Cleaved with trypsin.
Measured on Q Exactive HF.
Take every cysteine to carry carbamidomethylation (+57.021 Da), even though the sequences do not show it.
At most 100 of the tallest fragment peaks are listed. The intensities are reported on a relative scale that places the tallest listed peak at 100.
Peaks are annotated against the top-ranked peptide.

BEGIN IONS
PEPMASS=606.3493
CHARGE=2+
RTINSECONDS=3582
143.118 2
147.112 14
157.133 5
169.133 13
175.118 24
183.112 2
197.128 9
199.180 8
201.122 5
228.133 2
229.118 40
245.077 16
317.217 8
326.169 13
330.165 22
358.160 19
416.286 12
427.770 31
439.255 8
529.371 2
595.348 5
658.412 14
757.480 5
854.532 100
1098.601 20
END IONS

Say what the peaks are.
y1 +K 147.112 | y3 +GI 317.217 | y4 +V 416.286 | y5 +I 529.371 | y6 +E 658.412 | y7 +V 757.480 | y8 +P 854.532 | y8++ 427.770 | y10 +N(+0.98)E 1098.601 | b2 +LN(+0.98) 229.118 | b3 +E 358.160 | a2 201.122 | a3 330.165 | int PV-CO 169.133 | int PV 197.128 | int N(+0.98)E 245.077 | int EPV 326.169 | int PVEI 439.255 | int PVEIVG 595.348

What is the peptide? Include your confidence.
LN(+0.98)EPVEIVGIK
Match confidence: 0.99

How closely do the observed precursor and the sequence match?
m/z calculated: 606.3477. Resulting error: +2.6 ppm.

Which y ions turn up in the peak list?
y1, y3, y4, y5, y6, y7, y8 and y10.

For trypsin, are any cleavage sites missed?
Count: 0.

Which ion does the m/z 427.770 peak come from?
The ion y8++ gives the peak at m/z 427.770; it corresponds to the last 8 residues (PVEIVGIK), charge 2+.